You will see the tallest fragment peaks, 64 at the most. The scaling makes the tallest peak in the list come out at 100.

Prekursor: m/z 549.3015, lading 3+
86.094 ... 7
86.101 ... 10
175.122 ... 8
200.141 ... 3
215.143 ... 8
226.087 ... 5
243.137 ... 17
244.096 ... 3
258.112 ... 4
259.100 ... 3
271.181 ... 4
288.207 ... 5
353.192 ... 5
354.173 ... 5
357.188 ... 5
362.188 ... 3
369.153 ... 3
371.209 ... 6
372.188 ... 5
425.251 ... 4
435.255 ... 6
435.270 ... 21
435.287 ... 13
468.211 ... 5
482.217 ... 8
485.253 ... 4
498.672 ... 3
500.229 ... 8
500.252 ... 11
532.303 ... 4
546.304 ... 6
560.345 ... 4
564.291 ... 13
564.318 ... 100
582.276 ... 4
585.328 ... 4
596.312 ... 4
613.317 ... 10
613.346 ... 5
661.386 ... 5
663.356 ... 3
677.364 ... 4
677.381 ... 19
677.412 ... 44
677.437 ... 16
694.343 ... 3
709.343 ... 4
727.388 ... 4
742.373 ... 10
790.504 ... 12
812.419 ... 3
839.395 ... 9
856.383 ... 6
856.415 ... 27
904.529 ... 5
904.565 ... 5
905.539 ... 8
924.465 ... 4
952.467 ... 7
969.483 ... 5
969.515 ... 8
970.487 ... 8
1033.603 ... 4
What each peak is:
  86.094 L/I immonium
  175.122 y1
  215.143 a2
  226.087 internal-EN-H2O
  243.137 b2
  244.096 internal-EN
  258.112 internal-EQ
  271.181 y2-NH3
  288.207 y2
  354.173 b3-H2O
  435.270 y3
  482.217 b4-H2O
  500.229 b4
  546.304 y4-H2O
  564.318 y4
  585.328 a5
  613.317 b5
  677.412 y5
  742.373 b6
  790.504 y6
  839.395 b7-NH3
  856.415 b7
  904.529 y7
  952.467 b8-NH3
  969.483 b8
Putative peptide: LEEQLENLIEFIR, probability 0.99
Modifications: none
Molecular formula: C74H120N18O24
Theoretical neutral mass: 1644.8723 Da
Bonds covered: 10 of 12
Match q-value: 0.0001
Species: Homo sapiens
Residues the ladder does not order: L1-E2, E3-Q4

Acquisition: The biological material was derived from Homo sapiens. Proteins were proteolysed with trypsin. Acquisition instrument: TripleTOF 5600.